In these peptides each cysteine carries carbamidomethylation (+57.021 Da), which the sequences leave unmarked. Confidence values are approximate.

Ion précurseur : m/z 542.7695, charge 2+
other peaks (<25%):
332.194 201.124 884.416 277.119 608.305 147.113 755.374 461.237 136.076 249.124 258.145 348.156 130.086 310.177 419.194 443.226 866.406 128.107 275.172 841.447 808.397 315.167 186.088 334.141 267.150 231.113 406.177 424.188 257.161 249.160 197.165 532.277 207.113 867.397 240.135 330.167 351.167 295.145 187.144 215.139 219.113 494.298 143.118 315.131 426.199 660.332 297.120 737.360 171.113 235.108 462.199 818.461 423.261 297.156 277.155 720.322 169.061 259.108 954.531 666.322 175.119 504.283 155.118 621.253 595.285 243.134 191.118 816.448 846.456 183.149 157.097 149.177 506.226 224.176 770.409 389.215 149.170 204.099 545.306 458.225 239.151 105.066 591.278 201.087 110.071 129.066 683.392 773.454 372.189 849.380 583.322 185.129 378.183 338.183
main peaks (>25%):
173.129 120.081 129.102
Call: SIEFFEGQK
ID confidence: 0.99
Alternatives: none found
Formula: C50H73N11O16 | Calculated monoisotopic mass: 1083.5237 Da | Matched intensity: 73% | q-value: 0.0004 | Organism: Fusobacterium nucleatum | Stretches of unproven order: S1-I2
Ion assignments: {"147.113": "y1", "275.172": "y2", "332.194": "y3", "461.237": "y4", "608.305": "y5", "755.374": "y6", "884.416": "y7", "201.124": "b2", "330.167": "b3", "129.102": "y1-H2O", "130.086": "y1-NH3", "257.161": "y2-H2O", "258.145": "y2-NH3", "315.167": "y3-NH3", "443.226": "y4-H2O", "591.278": "y5-NH3", "737.360": "y6-H2O", "866.406": "y7-H2O", "867.397": "y7-NH3", "173.129": "a2", "186.088": "int(GQ)", "215.139": "int(IE-CO)", "243.134": "int(IE)", "249.124": "int(EF-CO)", "259.108": "int(EF-H2O)", "267.150": "int(FF-CO)", "277.119": "int(EF)", "295.145": "int(FF)", "297.120": "int(EGQ-H2O)", "315.131": "int(EGQ)", "334.141": "int(FEG)", "406.177": "int(EFF-H2O)", "424.188": "int(EFF)", "462.199": "int(FEGQ)", "120.081": "F immonium"}

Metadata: Source species: Fusobacterium nucleatum subsp. nucleatum ATCC 23726. Sample conditions: strain: ATCC 23726; material: cells; genome: NZ_CP028109.1. Enzymatic digestion was performed using trypsin. Spectra from Orbitrap Fusion, fragmentation method HCD.